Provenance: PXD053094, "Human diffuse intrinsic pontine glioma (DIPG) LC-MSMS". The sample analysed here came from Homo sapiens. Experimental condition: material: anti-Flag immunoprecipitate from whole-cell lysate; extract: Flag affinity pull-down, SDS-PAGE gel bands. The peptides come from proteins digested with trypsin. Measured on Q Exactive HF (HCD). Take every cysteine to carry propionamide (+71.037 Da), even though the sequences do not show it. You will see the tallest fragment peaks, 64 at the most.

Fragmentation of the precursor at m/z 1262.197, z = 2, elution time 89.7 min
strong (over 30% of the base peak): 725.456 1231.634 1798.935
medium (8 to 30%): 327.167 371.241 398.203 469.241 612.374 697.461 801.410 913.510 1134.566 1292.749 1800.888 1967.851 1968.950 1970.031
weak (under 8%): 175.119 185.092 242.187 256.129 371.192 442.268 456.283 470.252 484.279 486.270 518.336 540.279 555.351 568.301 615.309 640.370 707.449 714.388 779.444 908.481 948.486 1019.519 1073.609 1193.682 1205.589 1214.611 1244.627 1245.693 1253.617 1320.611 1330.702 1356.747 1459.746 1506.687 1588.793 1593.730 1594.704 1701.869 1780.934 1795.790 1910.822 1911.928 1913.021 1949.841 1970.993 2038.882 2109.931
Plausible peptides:
  LKAELGIPLEEVPPEEINYLTR, near certain
Modified residues: none
Chemical formula: C115H187N27O36
Share of listed intensity explained: 53%
Bond coverage: 13 of 21
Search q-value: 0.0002
Protein: Isopentenyl-diphosphate Delta-isomerase 1 (IDI1, Q13907)
Taxon: Homo sapiens
Explained peaks: 175.119 = y1, 242.187 = b2, 371.192 = internal AELG, 371.241 = y3-H2O, 442.268 = b4, 555.351 = b5, 568.301 = internal PLEEV, 612.374 = b6, 697.461 = a7, 707.449 = b7-H2O, 725.456 = b7, 779.444 = y6, 908.481 = y7, 1019.519 = y8-H2O, 1193.682 = b11, 1214.611 = y10-NH3, 1231.634 = y10, 1292.749 = b12, 1330.702 = y11, 1459.746 = y12, 1588.793 = y13, 1701.869 = y14, 1798.935 = y15